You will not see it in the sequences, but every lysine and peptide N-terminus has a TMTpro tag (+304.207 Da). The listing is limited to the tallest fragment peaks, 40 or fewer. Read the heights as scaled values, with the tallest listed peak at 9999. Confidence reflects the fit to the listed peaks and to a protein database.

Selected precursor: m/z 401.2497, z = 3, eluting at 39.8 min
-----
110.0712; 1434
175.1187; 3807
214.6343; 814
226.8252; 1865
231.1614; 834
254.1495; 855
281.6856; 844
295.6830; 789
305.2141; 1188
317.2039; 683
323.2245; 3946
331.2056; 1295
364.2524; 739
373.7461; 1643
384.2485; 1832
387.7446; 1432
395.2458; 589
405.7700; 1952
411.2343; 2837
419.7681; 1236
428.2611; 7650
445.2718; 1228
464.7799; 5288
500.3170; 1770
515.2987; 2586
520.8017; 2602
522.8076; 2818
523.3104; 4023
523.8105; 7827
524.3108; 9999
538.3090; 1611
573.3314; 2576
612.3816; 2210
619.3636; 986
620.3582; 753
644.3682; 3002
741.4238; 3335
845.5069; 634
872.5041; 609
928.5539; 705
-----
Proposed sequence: REAIPGVR
Confidence in the match: high, 99%
Modified residues: only the fixed ones
Intensity explained: 42%
Backbone bonds with an ion: 6 of 7
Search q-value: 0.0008
Measured neutral mass: 1200.727 Da
Residues the ladder does not order: A3-I4
What each peak is: 175.12 [y1] | 214.63 [y4(2+)] | 231.16 [b1(2+)] | 254.15 [internal-PGV] | 295.68 [b2(2+)] | 305.21 [tag ion] | 331.21 [y3] | 387.74 [b4(2+)] | 395.25 [prec-H2O(3+)] | 411.23 [y4-NH3] | 428.26 [y4] | 464.78 [b6(2+)] | 573.33 [b2-NH3] | 612.38 [y6] | 644.37 [b3-NH3] | 741.42 [y7] | 928.55 [b6]

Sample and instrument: Protein digestion was performed with trypsin. The mass spectrometer was Orbitrap Fusion Lumos.